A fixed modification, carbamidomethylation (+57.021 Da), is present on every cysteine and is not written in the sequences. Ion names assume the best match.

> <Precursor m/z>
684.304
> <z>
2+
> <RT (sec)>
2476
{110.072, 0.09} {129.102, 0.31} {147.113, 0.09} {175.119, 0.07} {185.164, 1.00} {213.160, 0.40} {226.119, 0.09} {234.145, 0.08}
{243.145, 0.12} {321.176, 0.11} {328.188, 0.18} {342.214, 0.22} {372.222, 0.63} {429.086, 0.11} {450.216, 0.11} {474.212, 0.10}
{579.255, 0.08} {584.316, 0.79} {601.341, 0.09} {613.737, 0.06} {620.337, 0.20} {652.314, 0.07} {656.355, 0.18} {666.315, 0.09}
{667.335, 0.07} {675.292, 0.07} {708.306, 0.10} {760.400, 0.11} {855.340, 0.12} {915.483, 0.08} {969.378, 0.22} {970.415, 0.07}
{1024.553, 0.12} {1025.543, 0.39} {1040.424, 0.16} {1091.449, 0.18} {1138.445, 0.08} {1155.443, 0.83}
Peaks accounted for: y(1)-H2O (129.102); y(1) (147.113); a(2) (185.164); b(2) (213.160); y(2) (234.145); y(3) (321.176); b(3) (328.188); y(4) (450.216); y(5) (579.255); precursor-H2O++ (675.292); y(6) (708.306); y(7) (855.340); y(8) (969.378); y(9) (1040.424); y(10)-CH4SO (1091.449); y(10) (1155.443)
Candidate peptides:
#1 LVDANM(ox)EEESSK, very strong
Mods: oxidation on M6; Theoretical neutral mass: 1366.5922 Da; Share of listed intensity explained: 51%; Backbone bonds with an ion: 10 of 11; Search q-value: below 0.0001; Measured neutral mass: 1366.593 Da

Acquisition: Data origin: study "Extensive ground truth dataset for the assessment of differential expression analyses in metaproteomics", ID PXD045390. Protein cleavage by trypsin. Mass spectrometer: Orbitrap Exploris 480. Fragmentation method: HCD.